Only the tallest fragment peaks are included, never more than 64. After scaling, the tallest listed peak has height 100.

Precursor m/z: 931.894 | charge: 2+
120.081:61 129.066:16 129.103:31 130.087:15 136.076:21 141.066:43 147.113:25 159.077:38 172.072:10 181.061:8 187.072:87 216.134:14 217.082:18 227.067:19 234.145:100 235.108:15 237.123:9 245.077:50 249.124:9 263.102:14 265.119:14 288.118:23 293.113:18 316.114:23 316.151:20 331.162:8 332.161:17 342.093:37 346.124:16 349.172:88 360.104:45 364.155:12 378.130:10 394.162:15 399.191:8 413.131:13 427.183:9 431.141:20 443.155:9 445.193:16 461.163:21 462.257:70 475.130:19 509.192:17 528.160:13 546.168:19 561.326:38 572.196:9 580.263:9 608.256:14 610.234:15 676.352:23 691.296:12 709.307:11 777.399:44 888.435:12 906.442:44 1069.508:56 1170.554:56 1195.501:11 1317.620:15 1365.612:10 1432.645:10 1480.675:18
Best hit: ADEDDFTYETDVIDSK
Match confidence: very strong
Cleavages seen: 14 of 15
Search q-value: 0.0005
Measured neutral mass: 1861.773 Da
Peak assignments: Imm-F (120.081) | y1-H2O+ (129.103) | y1-NH3+ (130.087) | Imm-Y (136.076) | y1+ (147.113) | a2+ (159.077) | b2+ (187.072) | y2-H2O+ (216.134) | internal TD (217.082) | internal DE-H2O (227.067) | y2+ (234.145) | internal DF-CO (235.108) | internal TY-CO (237.123) | internal DE (245.077) | internal FT (249.124) | internal DF (263.102) | internal TY (265.119) | a3+ (288.118) | internal YE (293.113) | b3+ (316.114) | internal TDV (316.151) | y3-H2O+ (331.162) | internal DED-H2O (342.093) | internal ETD (346.124) | y3+ (349.172) | internal DED (360.104) | internal DDF (378.130) | internal TYE (394.162) | b4-H2O+ (413.131) | b4+ (431.141) | internal ETDV (445.193) | y4+ (462.257) | internal DEDD (475.130) | internal YETD (509.192) | b5-H2O+ (528.160) | b5+ (546.168) | y5+ (561.326) | y6+ (676.352) | y7+ (777.399) | y8-H2O+ (888.435) | y8+ (906.442) | y9+ (1069.508) | y10+ (1170.554) | y11+ (1317.620) | y12+ (1432.645)

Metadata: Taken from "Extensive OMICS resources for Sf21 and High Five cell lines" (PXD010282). Species listed for the study: Spodoptera frugiperda and Trichoplusia ni. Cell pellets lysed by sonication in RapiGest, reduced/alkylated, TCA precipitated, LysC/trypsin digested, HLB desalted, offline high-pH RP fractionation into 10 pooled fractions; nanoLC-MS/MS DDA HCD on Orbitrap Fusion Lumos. Conditions of this sample: strain: Sf21; material: cells; extract: tryptic peptides, high pH reversed-phase prefractionated; method: MaxQuant Andromeda peak list, HCD FTMS. The proteins underwent trypsin digestion. Peaks come from MaxQuant's processed lists, in which most multiply charged fragments are given as 1+.